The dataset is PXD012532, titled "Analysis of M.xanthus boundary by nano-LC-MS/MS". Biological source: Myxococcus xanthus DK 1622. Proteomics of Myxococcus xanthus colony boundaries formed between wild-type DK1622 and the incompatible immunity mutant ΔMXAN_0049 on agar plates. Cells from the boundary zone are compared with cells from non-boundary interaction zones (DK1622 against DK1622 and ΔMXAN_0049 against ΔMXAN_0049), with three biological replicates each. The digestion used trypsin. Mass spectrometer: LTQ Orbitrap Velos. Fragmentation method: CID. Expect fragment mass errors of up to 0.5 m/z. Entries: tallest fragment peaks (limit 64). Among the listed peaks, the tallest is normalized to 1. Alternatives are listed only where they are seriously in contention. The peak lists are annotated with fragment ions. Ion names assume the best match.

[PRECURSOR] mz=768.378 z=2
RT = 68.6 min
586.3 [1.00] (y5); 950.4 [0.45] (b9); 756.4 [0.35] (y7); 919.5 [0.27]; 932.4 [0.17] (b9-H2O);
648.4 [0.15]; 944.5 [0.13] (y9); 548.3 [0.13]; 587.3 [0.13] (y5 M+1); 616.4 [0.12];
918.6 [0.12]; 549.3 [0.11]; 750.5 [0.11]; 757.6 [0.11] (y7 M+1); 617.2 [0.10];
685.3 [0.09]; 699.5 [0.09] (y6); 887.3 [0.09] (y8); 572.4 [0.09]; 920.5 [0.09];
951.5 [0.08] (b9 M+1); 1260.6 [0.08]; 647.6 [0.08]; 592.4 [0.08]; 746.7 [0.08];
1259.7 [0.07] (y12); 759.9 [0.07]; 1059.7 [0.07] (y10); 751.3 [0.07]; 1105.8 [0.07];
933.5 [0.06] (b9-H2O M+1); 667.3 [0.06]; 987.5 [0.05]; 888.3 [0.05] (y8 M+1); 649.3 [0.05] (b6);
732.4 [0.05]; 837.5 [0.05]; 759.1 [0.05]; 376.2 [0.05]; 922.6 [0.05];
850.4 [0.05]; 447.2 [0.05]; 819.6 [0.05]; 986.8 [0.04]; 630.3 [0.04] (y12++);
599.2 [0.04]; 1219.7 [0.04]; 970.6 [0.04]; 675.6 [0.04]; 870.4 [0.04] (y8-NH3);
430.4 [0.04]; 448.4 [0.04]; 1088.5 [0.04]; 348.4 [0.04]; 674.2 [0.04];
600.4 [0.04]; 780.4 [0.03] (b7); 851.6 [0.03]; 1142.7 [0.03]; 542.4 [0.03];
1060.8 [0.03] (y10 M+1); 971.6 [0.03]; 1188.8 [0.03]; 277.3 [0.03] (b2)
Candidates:
#1 YLAEDGMGLPTNVR: 99%
Calculated monoisotopic mass: 1534.7450 Da
Backbone bonds with an ion: 7 of 13
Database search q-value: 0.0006
Observed mass: 1534.741 Da
Order not fixed by the main ion series: Y1-L2, A3-E4, P10-R14